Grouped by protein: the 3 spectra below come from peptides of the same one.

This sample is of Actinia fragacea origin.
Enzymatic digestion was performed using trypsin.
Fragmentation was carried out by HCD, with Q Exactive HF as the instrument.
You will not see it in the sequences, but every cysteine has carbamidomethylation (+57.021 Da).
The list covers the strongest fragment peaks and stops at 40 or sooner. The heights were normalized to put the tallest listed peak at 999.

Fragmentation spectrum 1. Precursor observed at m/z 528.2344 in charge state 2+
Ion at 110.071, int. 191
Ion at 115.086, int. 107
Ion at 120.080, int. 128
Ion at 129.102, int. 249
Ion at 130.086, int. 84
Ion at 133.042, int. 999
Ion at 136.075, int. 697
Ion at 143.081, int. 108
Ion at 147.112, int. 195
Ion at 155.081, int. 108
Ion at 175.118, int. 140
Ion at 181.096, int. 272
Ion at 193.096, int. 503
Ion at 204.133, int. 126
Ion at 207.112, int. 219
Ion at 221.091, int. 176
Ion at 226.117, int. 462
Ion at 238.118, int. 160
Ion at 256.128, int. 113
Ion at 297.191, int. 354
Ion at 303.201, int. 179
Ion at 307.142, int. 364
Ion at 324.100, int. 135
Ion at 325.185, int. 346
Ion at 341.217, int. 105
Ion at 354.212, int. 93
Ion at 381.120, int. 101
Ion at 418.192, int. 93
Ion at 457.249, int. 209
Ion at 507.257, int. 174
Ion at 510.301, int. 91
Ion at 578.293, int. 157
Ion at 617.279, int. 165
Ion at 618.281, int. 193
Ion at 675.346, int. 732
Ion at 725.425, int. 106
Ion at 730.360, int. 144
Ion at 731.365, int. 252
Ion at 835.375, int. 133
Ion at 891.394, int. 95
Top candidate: GYCPASICK
Match confidence: almost certain, 99%
Not ruled out: none
Fragment matches: 147.112 y1+; 307.142 y2+; 507.257 y4+; 578.293 y5+; 675.346 y6+; 835.375 y7+; 418.192 y7++; 221.091 b2+; 381.120 b3+; 129.102 y1-H2O+; 130.086 y1-NH3+; 193.096 a2+; 238.118 int(PAS-H2O); 256.128 int(PAS); 133.042 imm C(cam); 136.075 imm Y

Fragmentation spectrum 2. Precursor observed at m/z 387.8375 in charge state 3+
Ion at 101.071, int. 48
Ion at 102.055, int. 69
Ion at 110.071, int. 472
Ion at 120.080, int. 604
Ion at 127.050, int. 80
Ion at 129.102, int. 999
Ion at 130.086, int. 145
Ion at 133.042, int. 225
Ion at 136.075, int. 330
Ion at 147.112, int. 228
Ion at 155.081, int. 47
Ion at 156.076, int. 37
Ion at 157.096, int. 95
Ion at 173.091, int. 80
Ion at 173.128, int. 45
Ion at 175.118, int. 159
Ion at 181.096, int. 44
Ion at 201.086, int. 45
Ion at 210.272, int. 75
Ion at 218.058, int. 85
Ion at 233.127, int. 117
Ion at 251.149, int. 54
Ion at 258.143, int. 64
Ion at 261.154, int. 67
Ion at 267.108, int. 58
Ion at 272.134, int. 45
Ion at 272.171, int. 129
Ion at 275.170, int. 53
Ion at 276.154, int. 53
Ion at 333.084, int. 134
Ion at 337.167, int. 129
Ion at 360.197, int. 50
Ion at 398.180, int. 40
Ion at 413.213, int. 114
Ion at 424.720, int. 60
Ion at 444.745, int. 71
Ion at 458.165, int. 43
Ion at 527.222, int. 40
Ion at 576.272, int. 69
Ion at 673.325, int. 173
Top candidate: GVCGDPYHEK
Match confidence: almost certain, 99%
Not ruled out: none
Fragment matches: 147.112 y1+; 276.154 y2+; 413.213 y3+; 576.272 y4+; 673.325 y5+; 337.167 y5++; 157.096 b2+; 130.086 y1-NH3+; 258.143 y2-H2O+; 129.102 a2+; 218.058 int(CG); 267.108 int(HE); 333.084 int(CGD); 398.180 int(PYH); 527.222 int(PYHE); 102.055 imm E; 110.071 imm H; 133.042 imm C(cam); 136.075 imm Y

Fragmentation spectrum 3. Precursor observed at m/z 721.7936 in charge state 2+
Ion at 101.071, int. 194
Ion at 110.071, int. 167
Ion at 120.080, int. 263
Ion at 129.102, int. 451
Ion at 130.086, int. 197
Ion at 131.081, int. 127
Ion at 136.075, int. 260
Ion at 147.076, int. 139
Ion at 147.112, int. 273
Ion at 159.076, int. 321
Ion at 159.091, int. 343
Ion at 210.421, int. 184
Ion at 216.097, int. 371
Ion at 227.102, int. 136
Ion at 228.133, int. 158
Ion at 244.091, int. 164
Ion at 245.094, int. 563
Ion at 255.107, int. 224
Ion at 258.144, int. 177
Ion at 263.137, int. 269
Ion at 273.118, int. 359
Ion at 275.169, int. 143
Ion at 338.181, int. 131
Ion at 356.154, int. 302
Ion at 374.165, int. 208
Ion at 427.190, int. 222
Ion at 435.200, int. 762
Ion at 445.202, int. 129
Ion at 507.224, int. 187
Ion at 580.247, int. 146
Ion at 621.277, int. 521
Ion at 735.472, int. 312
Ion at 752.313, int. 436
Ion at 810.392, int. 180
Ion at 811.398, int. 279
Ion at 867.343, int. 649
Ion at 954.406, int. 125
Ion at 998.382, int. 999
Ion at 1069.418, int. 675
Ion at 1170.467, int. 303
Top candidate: TGNTAMDMWCQK
Match confidence: almost certain, 99%
Not ruled out: none
Fragment matches: 147.112 y1+; 275.169 y2+; 435.200 y3+; 621.277 y4+; 752.313 y5+; 867.343 y6+; 998.382 y7+; 1069.418 y8+; 1170.467 y9+; 159.076 b2+; 273.118 b3+; 374.165 b4+; 445.202 b5+; 129.102 y1-H2O+; 130.086 y1-NH3+; 258.144 y2-NH3+; 255.107 b3-H2O+; 356.154 b4-H2O+; 427.190 b5-H2O+; 131.081 a2+; 216.097 int(NT); 101.071 imm Q; 159.091 imm W

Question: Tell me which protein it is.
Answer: Uncharacterized protein LOC116290838 (LOC116290838, A0A6P8HMD9, Actinia tenebrosa).

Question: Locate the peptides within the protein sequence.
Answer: GVCGDPYHEK (71-80), TGNTAMDMWCQK (259-270), GYCPASICK (275-283).

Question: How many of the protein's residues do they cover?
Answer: Coverage: 31 of 576 residues, 5%.